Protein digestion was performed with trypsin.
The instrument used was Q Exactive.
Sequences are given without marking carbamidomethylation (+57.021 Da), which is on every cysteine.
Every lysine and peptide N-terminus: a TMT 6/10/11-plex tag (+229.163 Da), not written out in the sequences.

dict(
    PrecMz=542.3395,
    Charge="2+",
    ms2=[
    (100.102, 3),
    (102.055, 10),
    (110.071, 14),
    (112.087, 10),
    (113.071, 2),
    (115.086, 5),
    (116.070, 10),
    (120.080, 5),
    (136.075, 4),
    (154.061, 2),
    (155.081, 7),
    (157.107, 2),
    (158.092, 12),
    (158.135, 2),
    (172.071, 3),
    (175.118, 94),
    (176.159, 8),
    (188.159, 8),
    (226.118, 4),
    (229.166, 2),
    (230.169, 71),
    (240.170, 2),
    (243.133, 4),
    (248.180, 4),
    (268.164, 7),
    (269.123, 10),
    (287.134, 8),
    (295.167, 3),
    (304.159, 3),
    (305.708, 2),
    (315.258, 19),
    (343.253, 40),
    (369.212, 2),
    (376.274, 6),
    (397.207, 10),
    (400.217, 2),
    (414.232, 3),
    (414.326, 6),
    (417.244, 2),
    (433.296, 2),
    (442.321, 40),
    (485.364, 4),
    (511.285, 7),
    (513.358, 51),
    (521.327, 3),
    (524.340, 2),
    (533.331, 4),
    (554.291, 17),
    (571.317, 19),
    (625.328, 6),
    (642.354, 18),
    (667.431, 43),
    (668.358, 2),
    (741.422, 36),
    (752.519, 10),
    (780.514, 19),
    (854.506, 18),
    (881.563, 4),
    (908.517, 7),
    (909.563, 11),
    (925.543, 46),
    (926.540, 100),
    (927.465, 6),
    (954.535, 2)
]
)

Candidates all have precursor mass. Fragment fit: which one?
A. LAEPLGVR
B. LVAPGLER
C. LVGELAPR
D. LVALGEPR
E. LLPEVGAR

It's B: LVAPGLER. Matched b and y ions stand at 4 for A, 12 for B, 6 for C, 8 for D and 4 for E.

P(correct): 0.99
Labelled peaks: 175.118 (y1+); 304.159 (y2+); 417.244 (y3+); 571.317 (y5+); 642.354 (y6+); 741.422 (y7+); 343.253 (b1+); 442.321 (b2+); 513.358 (b3+); 667.431 (b5+); 780.514 (b6+); 909.563 (b7+); 157.107 (y1-H2O+); 158.092 (y1-NH3+); 287.134 (y2-NH3+); 400.217 (y3-NH3+); 554.291 (y5-NH3+); 625.328 (y6-NH3+); 315.258 (a1+); 414.326 (a2+); 485.364 (a3+); 752.519 (a6+); 881.563 (a7+); 533.331 (precursor-H2O++); 155.081 (int(PG)); 226.118 (int(APG)); 243.133 (int(LE)); 268.164 (int(VAP)); 397.207 (int(PGLE)); 102.055 (imm(E)); 112.087 (imm(R-NH3)); 230.169 (whole tag)